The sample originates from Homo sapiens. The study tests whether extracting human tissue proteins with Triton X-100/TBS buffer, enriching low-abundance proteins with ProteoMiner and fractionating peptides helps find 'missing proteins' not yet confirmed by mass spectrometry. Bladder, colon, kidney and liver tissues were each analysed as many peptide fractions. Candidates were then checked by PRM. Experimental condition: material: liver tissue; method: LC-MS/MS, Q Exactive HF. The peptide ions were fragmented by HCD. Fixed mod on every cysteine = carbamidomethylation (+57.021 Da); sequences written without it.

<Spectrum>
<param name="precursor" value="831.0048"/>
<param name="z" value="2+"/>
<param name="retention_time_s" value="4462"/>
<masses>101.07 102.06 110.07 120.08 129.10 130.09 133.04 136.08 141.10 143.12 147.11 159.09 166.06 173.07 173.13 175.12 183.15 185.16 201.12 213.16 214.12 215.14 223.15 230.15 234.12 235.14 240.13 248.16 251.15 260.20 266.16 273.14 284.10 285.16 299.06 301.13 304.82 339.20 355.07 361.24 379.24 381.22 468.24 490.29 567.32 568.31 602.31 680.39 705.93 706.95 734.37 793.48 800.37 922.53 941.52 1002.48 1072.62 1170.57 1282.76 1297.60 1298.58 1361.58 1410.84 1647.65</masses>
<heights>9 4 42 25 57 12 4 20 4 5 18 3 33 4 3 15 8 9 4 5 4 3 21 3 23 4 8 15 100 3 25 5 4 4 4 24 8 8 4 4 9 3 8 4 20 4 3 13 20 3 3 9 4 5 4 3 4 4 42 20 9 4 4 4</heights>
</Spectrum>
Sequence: LHKPIQEVIIELTK, 99%
Modifications: none; Calculated monoisotopic mass: 1659.9923 Da; Precursor error: +1.6 ppm; Cleavages seen: 7 of 13; Species: Homo sapiens; Precursor neutral mass: 1659.995 Da
Annotation: {"imm(Q)": 101.07, "imm(E)": 102.06, "imm(H)": 110.07, "y1-H2O": 129.10, "y1-NH3": 130.09, "y1": 147.11, "a2": 223.15, "y2-H2O": 230.15, "y2": 248.16, "b2": 251.15, "int. PIQ": 339.20, "y3": 361.24, "b3": 379.24, "int. PIQE": 468.24, "y4": 490.29, "int. PIQEV": 567.32, "int. PIQEVI": 680.39, "y12²⁺": 705.93, "y9": 1072.62, "y11": 1282.76, "y12": 1410.84}